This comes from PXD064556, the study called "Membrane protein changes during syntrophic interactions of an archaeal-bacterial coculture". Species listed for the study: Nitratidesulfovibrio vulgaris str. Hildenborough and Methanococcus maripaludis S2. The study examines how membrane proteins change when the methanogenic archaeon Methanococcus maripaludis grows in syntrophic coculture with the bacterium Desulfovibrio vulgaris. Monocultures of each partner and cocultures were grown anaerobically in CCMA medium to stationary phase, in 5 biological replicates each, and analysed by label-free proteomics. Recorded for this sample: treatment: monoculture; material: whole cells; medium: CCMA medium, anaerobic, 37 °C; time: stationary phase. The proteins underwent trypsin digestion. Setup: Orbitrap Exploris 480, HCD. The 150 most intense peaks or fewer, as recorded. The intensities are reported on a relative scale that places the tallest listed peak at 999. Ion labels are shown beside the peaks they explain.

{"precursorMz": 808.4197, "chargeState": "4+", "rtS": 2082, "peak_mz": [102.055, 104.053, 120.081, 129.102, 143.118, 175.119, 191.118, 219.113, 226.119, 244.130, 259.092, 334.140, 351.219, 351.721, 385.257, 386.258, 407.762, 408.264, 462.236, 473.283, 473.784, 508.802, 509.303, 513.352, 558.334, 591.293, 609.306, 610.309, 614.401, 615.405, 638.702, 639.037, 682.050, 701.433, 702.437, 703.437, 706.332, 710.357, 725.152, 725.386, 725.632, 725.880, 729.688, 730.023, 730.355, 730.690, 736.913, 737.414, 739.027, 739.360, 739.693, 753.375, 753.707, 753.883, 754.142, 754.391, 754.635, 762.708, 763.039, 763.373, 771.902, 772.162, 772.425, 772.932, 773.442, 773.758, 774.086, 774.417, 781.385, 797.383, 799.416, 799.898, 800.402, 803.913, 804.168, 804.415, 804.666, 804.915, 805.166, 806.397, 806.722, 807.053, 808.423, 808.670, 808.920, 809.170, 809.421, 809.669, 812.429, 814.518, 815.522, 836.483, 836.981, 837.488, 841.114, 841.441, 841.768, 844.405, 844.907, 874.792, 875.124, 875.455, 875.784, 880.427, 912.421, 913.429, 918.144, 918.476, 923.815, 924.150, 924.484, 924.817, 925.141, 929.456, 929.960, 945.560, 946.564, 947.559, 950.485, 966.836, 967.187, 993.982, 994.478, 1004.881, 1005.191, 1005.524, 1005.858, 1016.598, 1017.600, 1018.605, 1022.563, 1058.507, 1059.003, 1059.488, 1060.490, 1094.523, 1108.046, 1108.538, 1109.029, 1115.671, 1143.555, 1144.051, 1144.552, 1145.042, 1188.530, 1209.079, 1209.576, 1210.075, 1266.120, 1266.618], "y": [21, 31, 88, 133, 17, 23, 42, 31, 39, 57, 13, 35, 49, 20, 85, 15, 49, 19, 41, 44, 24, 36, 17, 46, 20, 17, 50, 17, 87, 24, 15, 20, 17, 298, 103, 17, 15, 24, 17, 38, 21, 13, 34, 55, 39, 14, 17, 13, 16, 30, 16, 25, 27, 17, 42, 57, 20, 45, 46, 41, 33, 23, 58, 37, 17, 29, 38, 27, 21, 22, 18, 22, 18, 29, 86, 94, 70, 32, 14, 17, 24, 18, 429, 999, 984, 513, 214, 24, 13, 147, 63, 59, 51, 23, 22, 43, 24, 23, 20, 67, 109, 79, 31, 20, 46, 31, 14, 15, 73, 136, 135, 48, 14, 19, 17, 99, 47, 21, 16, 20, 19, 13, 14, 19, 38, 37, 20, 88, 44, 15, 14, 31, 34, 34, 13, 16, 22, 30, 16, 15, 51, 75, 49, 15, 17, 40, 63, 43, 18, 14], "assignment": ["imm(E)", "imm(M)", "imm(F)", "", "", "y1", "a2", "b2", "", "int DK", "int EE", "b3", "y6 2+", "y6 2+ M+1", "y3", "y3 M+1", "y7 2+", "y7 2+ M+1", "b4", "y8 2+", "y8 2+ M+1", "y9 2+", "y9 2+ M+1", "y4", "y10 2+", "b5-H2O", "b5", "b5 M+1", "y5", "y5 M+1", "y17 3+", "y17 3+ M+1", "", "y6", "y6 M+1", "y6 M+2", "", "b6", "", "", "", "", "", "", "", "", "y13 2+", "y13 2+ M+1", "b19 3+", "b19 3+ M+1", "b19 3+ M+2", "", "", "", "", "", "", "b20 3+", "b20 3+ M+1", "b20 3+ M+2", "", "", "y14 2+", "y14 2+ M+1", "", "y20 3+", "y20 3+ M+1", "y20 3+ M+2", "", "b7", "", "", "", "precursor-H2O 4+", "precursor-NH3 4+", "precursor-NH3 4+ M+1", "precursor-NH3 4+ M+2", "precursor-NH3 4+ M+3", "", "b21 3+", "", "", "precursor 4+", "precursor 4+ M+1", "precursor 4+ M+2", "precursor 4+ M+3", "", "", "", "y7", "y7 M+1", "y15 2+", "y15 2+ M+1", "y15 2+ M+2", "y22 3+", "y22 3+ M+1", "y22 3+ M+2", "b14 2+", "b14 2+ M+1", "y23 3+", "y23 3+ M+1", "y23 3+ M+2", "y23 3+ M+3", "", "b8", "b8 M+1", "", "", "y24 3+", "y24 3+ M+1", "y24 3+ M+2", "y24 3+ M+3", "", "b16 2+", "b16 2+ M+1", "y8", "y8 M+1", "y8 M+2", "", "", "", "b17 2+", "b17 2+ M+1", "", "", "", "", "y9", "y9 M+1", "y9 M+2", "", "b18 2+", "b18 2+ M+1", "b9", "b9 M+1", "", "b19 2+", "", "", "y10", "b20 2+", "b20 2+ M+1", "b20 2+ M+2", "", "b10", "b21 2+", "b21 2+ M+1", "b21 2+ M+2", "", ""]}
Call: FADKFTSDFEENKKAVEEVAMISTKPLR - 99%
PTMs: none
Calculated mass: 3229.6329 Da
Precursor error: +5.2 ppm
Matched intensity: 83%
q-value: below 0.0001
Stretches of unproven order: F1-A2, N12-K13, P26-L27